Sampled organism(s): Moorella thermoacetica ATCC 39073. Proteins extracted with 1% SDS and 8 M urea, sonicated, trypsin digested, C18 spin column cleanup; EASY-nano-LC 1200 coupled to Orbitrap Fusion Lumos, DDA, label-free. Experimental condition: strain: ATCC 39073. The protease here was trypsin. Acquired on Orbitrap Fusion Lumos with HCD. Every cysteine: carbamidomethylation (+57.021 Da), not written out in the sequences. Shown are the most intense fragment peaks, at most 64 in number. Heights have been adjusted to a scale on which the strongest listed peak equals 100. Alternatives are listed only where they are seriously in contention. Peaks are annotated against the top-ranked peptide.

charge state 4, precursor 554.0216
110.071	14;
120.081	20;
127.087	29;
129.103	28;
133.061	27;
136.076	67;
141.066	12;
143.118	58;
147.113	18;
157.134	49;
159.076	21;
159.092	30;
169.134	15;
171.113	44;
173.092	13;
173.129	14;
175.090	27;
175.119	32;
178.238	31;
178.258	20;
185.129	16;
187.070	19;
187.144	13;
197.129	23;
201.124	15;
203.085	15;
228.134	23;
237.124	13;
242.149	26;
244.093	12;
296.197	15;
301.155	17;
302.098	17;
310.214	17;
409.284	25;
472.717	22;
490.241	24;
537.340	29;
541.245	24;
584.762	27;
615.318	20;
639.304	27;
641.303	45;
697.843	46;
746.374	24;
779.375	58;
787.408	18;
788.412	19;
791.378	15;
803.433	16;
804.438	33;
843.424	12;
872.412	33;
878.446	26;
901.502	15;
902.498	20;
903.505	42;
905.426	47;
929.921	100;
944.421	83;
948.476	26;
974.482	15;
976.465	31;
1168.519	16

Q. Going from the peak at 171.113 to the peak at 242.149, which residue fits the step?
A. The gap amounts to 71.036; the matching residue is alanine (A) at residue mass 71.037.

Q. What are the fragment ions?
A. 175.119: y1+ +R, 944.421: y8+, 472.717: y8++, 541.245: y9++ +H, 1168.519: y10+ +S, 584.762: y10++, 641.303: y11++ +I, 697.843: y12++ +L, 779.375: y13++ +Y, 872.412: y15++ +GE, 929.921: y16++ +D, 171.113: b2+ +VA, 242.149: b3+ +A, 143.118: a2+, 302.098: int(DGE), 110.071: imm. H, 136.076: imm. Y

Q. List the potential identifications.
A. VAAIDGEYLISHPGHYEGER
Estimated confidence: 99%

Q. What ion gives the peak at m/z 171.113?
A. The peak at m/z 171.113 comes from b2+, that is, the first 2 residues (VA), charge 1+.

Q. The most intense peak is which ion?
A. m/z 929.921, ion y16++, the last 16 residues (DGEYLISHPGHYEGER), charge 2+.

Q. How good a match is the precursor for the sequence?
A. Since the calculated m/z is 554.0210, the error works out to +1.1 ppm.